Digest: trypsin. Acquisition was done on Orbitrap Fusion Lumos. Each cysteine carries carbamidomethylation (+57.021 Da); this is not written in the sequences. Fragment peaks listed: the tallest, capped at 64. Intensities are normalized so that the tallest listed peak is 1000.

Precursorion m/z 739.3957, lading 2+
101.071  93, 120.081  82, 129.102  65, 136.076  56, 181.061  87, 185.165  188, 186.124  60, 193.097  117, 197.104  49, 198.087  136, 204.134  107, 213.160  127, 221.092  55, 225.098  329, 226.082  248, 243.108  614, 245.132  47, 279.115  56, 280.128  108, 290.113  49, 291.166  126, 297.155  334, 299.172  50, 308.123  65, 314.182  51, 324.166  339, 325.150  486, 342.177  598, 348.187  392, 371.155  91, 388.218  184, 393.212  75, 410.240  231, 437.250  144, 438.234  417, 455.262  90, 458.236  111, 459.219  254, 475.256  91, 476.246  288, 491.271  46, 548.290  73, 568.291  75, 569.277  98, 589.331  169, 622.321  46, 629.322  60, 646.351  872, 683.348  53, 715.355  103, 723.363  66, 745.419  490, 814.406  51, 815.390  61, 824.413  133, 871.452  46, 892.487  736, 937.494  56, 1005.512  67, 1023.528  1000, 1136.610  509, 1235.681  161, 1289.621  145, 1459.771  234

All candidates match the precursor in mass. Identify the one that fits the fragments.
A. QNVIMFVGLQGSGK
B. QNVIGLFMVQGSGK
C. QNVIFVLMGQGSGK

It's A: QNVIMFVGLQGSGK. In terms of matched b and y ions, the counts are 14 for A, 10 for B and 10 for C.

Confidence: 99%
Identified fragments: y2 204.134; y3 291.166; y4 348.187; y5 476.246; y6 589.331; y7 646.351; y8 745.419; y9 892.487; y10 1023.528; y11 1136.610; y12 1235.681; b2 243.108; b3 342.177; b4 455.262; y1-18 129.102; y2-18 186.124; y5-18 458.236; y5-17 459.219; y7-17 629.322; y10-18 1005.512; b2-18 225.098; b2-17 226.082; b3-18 324.166; b3-17 325.150; b4-18 437.250; b4-17 438.234; b5-18 568.291; b5-17 569.277; b6-18 715.355; b8-18 871.452; a1 101.071; a3 314.182; internal-VI-28 185.165; internal-VI 213.160; internal-IM 245.132; internal-MF 279.115; internal-GLQ 299.172; internal-VIMF 491.271; imm F 120.081